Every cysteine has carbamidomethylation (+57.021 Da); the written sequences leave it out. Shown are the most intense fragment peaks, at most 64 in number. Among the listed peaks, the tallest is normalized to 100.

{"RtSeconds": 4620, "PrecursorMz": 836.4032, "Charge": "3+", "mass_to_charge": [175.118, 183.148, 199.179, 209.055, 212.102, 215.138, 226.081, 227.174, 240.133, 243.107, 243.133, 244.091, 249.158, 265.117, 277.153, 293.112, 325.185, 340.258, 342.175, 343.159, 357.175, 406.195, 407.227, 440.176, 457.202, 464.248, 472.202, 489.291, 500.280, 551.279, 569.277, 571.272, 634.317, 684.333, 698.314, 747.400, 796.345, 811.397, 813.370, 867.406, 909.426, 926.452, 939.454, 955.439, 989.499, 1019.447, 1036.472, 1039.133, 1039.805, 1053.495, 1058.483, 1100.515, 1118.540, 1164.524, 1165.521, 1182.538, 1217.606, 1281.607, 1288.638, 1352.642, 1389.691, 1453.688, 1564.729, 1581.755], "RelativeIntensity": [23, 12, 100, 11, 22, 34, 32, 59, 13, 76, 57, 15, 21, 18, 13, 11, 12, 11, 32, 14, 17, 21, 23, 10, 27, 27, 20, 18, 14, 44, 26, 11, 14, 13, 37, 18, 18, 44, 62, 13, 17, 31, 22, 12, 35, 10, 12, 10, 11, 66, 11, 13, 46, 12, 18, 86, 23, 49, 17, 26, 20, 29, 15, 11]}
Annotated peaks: {"y3": 407.227, "y4": 464.248, "y5": 551.279, "y6": 698.314, "y7": 811.397, "y8": 939.454, "y9": 1053.495, "y10": 1182.538, "y11": 1281.607, "y12": 1352.642, "y13": 1453.688, "y14": 1581.755, "b2": 243.107, "b3": 342.175, "b4": 457.202, "b6": 684.333, "b7": 813.370, "b8": 926.452, "y6-64": 634.317, "y7-64": 747.400, "y9-64": 989.499, "y9-17": 1036.472, "y10-64": 1118.540, "y10-18": 1164.524, "y10-17": 1165.521, "y11-64": 1217.606, "y12-64": 1288.638, "y13-64": 1389.691, "y14-17": 1564.729, "b2-17": 226.081, "b4-17": 440.176, "b7-17": 796.345, "b8-17": 909.426, "internal EI-28": 215.138, "internal EI": 243.133, "internal NE": 244.091, "internal QVD": 343.159, "internal INE": 357.175, "internal DINE": 472.202}
Best hit: NQVDINEIQTAVENQLM[Oxidation]SGPYK
Assignment confidence: 0.99
Other contenders: none
Modified residues: oxidation on M17 | Theoretical neutral mass: 2506.2010 Da | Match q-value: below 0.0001 | Precursor neutral mass: 2506.188 Da | Stretches of unproven order: N1-Q2, I5-N6, P20-K22

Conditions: Cleavage enzyme: trypsin. The instrument was Orbitrap Fusion Lumos, and the fragmentation method was HCD.